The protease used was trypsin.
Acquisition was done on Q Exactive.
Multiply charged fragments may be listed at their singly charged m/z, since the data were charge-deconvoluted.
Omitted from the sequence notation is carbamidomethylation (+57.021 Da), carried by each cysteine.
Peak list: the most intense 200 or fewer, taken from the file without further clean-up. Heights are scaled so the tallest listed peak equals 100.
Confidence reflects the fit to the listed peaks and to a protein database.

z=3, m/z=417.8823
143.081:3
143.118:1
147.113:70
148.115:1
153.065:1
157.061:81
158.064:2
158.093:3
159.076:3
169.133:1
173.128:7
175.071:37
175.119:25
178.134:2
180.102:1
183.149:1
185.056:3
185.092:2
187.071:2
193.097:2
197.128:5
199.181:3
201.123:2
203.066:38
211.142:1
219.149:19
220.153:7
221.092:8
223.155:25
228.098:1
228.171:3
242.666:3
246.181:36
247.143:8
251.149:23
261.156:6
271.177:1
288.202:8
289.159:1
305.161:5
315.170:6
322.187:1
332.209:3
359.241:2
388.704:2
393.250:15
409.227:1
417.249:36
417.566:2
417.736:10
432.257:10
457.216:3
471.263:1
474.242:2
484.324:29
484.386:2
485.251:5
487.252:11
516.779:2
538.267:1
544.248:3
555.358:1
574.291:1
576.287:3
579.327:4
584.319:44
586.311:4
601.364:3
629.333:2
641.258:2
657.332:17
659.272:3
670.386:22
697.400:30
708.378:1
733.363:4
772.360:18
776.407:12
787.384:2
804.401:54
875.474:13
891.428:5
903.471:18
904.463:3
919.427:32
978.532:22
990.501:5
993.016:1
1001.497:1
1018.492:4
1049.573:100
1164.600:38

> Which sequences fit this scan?
#1 SDADRNSLFVK (99%)

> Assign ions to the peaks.
m/z 147.113: y1+
m/z 148.115: y1+ iso1
m/z 175.071: a2+
m/z 185.056: b2-H2O+
m/z 197.128: y3++
m/z 203.066: b2+
m/z 228.171: y2-H2O+
m/z 246.181: y2+
m/z 393.250: y3+
m/z 432.257: y7++
m/z 457.216: int. ADRN
m/z 471.263: int. RNSL
m/z 516.779: y9-NH3++
m/z 574.291: y10-NH3++
m/z 641.258: b6-H2O+
m/z 659.272: b6+
m/z 978.532: y8+
m/z 1049.573: y9+
m/z 1164.600: y10+

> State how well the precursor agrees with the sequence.
Theoretical m/z = 417.8824, thus error = -0.4 ppm.

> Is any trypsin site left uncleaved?
1 in total, after R5.